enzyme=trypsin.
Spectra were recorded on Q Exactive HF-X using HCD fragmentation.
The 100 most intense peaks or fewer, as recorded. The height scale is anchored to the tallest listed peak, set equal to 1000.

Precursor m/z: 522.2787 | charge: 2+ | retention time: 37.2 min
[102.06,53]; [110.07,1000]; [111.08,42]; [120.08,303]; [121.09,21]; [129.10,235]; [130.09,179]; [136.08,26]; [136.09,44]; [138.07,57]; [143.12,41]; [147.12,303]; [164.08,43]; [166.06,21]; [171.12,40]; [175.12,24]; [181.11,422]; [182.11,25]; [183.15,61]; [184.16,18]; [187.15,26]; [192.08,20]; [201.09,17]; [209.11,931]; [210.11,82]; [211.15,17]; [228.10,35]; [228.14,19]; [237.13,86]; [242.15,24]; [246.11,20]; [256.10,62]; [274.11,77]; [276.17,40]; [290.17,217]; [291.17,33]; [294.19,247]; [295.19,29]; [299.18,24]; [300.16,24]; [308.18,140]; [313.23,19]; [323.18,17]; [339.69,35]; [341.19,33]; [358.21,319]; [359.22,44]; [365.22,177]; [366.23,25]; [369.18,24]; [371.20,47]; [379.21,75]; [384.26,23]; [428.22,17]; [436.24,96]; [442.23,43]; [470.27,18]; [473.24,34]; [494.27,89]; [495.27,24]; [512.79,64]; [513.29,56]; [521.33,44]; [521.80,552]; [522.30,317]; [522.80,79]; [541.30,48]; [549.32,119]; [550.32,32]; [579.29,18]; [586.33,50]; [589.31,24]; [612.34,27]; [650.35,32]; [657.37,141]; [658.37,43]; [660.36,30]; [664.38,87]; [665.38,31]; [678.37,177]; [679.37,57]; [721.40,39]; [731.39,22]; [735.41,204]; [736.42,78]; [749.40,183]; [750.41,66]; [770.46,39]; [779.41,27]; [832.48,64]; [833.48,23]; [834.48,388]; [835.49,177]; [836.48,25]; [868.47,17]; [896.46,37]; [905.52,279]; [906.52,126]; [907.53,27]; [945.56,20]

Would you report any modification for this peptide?
None to report.

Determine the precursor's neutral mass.
1042.543 Da; that is (m/z − 1.00728) times 2.

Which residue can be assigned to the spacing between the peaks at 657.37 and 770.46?
The match is leucine or isoleucine (L/I): gap 113.09, residue mass 113.08.

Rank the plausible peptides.
DGTIAIDPGGK
Certainty: 0.99
Other contenders: n/a

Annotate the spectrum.
- 147.12: y1
- 358.21: y4
- 473.24: y5
- 237.13: y5^2
- 586.33: y6
- 657.37: y7
- 770.46: y8
- 274.11: b3
- 129.10: y1-H2O
- 130.09: y1-NH3
- 341.19: y4-NH3
- 256.10: b3-H2O
- 369.18: b4-H2O
- 246.11: a3
- 359.22: y4 13C
- 658.37: y7 13C
Apparently also in the isolation window: HAVAGIEAFK (2+), giving b2 209.11, y2 294.19, b3 308.18, y3 365.22, b4 379.21, b5 436.24, y4 494.27, b6 549.32, y6 664.38, b7 678.37, y7 735.41, b8 749.40, y8 834.48, y9 905.52